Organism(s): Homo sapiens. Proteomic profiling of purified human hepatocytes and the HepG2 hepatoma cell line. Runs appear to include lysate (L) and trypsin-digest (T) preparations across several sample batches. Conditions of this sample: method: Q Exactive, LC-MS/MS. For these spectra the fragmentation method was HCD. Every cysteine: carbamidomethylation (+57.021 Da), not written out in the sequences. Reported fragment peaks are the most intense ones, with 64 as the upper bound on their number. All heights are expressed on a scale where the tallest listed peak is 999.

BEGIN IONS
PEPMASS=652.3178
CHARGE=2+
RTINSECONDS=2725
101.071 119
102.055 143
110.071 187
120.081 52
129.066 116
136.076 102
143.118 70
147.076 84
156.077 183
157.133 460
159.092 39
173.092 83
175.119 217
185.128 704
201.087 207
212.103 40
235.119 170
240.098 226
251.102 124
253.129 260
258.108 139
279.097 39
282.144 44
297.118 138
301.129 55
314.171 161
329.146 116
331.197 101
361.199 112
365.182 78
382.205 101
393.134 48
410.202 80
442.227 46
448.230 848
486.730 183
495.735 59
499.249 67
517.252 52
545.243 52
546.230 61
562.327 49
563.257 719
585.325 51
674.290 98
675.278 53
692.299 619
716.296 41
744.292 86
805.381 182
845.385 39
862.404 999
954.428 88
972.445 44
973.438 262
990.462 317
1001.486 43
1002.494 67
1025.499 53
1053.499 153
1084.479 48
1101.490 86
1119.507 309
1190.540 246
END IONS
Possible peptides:
1. IAEQGLEN[+0.9840]SWR, very high
Explained intensity: 74%; Bond coverage: 10 of 10; From protein: Alanine--glyoxylate aminotransferase (AGXT, P21549); Protein's organism: Homo sapiens; Measured neutral mass: 1302.621 Da
Marked peaks: imm Q (101.071), imm E (102.055), a2 (157.133), imm W (159.092), internal AE-CO (173.092), y1 (175.119), b2 (185.128), internal AE (201.087), internal EQ-H2O (240.098), internal EQ (258.108), b3 (314.171), internal AEQ (329.146), y2 (361.199), b4 (442.227), y3 (448.230), y8-H2O(2+) (486.730), y8(2+) (495.735), b5 (499.249), y4-H2O (545.243), y4-NH3 (546.230), y4 (563.257), y5-H2O (674.290), y5-NH3 (675.278), y5 (692.299), y6 (805.381), y7-NH3 (845.385), y7 (862.404), y8-H2O (972.445), y8-NH3 (973.438), y8 (990.462), y9-H2O (1101.490), y9 (1119.507), y10 (1190.540)